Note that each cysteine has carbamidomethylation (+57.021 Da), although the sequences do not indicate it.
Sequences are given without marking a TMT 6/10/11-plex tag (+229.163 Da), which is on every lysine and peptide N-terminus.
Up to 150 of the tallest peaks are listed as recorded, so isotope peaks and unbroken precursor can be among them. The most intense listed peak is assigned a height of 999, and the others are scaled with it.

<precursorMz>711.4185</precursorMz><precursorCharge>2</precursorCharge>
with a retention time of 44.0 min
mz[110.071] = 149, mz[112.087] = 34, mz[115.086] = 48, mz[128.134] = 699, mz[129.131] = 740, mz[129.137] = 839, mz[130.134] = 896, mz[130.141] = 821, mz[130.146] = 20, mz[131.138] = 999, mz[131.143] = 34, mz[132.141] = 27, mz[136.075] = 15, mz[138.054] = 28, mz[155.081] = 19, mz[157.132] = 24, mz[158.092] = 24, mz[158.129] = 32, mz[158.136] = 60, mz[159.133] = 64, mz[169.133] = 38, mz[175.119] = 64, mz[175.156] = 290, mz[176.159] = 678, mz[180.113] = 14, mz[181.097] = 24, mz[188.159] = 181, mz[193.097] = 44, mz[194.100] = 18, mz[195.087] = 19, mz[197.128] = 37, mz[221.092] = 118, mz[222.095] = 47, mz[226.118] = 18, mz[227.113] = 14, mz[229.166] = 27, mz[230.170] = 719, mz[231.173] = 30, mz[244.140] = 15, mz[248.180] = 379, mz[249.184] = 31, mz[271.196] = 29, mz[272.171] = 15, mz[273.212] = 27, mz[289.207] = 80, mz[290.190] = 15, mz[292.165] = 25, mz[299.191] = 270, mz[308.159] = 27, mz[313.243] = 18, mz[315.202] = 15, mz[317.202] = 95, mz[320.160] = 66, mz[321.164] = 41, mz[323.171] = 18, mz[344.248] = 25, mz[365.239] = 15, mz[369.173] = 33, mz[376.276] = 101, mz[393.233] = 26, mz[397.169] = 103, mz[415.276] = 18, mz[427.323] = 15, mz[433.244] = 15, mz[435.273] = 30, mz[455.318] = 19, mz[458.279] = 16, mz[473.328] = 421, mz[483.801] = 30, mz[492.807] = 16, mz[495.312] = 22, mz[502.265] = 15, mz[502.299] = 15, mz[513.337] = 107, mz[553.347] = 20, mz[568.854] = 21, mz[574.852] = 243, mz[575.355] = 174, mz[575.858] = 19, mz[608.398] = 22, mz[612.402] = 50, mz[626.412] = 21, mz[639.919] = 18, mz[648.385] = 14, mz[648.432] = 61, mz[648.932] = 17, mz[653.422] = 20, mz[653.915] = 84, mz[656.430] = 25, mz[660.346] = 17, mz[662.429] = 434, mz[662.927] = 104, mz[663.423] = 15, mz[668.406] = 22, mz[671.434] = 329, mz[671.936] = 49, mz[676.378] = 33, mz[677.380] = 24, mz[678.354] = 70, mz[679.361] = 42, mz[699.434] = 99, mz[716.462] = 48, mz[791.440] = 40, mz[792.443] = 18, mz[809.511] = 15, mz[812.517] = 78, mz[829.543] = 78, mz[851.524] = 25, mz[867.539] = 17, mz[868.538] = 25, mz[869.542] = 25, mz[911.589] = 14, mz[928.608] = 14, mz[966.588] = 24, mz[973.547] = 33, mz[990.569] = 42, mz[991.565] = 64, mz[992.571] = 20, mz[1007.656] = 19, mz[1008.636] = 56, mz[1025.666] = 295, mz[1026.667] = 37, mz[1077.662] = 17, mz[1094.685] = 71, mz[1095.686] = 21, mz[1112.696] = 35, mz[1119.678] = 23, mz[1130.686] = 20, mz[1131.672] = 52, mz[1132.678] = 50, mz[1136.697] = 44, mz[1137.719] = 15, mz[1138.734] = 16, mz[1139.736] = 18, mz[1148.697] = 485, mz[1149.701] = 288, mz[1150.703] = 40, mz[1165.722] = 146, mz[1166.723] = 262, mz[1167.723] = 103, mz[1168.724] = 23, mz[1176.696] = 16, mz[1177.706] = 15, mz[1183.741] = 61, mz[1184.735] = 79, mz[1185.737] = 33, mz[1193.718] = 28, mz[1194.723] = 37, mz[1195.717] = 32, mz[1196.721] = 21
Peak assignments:
y1+ 175.12
y2+ 272.17
y5+ 829.54
y5++ 415.28
y6+ 928.61
y7+ 1025.67
y7++ 513.34
b1+ 397.17
y1-NH3+ 158.09
y5-NH3+ 812.52
y6-NH3+ 911.59
y7-H2O+ 1007.66
y7-NH3+ 1008.64
b3-H3PO4+ 495.31
a1+ 369.17
parent-H3PO4++ 662.43
imm. R-NH3 112.09
cleaved tag 230.17
reporter 128.13
reporter 129.13
reporter 129.14
reporter 130.13
reporter 130.14
reporter 130.15
reporter 131.14
reporter 131.14
reporter 13C 132.14
cleaved tag 13C 231.17
parent-H3PO4++ 13C 662.93
parent-H3PO4++ 13C2 663.42
y7+ 13C 1026.67
Sequence: S(+79.97)PVKTVPR
Estimated probability: 0.95
Molecular formula: C55[13C]8H111N14[15N]2O18P
Precursor mass error: +1.1 ppm
Intensity explained: 48%
Bond coverage: 5 of 7

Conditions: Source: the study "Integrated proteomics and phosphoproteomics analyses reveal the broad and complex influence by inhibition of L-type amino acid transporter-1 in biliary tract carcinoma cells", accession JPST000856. organism=Homo sapiens. Sample conditions: strain: KKU-213; material: biliary tract cancer cells; extract: IMAC phosphopeptide enrichment. Digest: trypsin. Recorded on Q Exactive.